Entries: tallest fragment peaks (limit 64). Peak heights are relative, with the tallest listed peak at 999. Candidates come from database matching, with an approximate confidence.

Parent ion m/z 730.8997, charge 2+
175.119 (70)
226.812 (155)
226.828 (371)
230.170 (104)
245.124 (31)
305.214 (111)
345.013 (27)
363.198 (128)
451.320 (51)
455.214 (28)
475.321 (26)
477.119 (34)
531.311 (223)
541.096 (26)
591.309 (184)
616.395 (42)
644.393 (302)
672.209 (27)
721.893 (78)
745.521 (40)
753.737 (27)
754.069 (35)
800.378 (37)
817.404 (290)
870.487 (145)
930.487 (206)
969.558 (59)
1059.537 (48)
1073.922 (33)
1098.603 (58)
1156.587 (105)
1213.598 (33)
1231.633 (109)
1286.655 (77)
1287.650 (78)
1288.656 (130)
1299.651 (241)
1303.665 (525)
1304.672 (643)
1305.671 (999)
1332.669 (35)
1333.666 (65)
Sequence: [TMTpro]-PELPEVETSR
Chance of being right: 0.99
Mods: a TMTpro tag on the N-terminus | Molecular formula: C57[13C]7H106N14[15N]2O22 | Precursor mass error: +0.4 ppm | Intensity explained: 34% | Backbone bonds with an ion: 7 of 9 | Neutral mass: 1459.785 Da | Residues the ladder does not order: P4-E5, T8-S9
Peak labels: y_1 = 175.119, y_3 = 363.198, y_5 = 591.309, y_7 = 817.404, y_8 = 930.487, y_9 = 1059.537, b_2 = 531.311, b_3 = 644.393, b_5 = 870.487, b_6 = 969.558, b_7 = 1098.603, y_2-NH3 = 245.124, y_7-NH3 = 800.378, a_3 = 616.395, p-H2O++ = 721.893, PEVE internal = 455.214, cleaved tag = 305.214

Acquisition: Proteins were digested with trypsin. The data come from Orbitrap Fusion Lumos.